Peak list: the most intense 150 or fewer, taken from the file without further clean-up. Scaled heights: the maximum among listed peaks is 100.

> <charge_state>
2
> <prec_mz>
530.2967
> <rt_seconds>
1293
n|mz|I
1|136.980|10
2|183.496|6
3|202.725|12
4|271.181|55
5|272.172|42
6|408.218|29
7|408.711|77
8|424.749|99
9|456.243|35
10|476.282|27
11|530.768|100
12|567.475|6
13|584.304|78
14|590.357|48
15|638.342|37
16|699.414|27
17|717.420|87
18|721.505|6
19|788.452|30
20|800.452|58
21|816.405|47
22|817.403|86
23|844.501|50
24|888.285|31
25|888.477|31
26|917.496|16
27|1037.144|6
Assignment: AAEAQLTLSR 0.90
Elemental formula: C44H78N14O16; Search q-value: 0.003; Source protein: Radial spoke protein 17 (RSP17, Q27YT8); Position in protein: 274-283; Organism: Chlamydomonas reinhardtii; Neutral mass: 1058.579 Da; Stretches of unproven order: Q5-L6, T7-R10
Peak labels:
| m/z | ion |
|---|---|
| 476.282 | y4 |
| 584.304 | b6 |
| 699.414 | y6-H2O |
| 717.420 | y6 |
| 788.452 | y7 |
| 917.496 | y8 |

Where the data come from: Sample source (organism): Chlamydomonas reinhardtii. Sample details: material: purified mitochondria; extract: immunoprecipitation eluate. enzyme=trypsin. The instrument in this experiment was Q Exactive.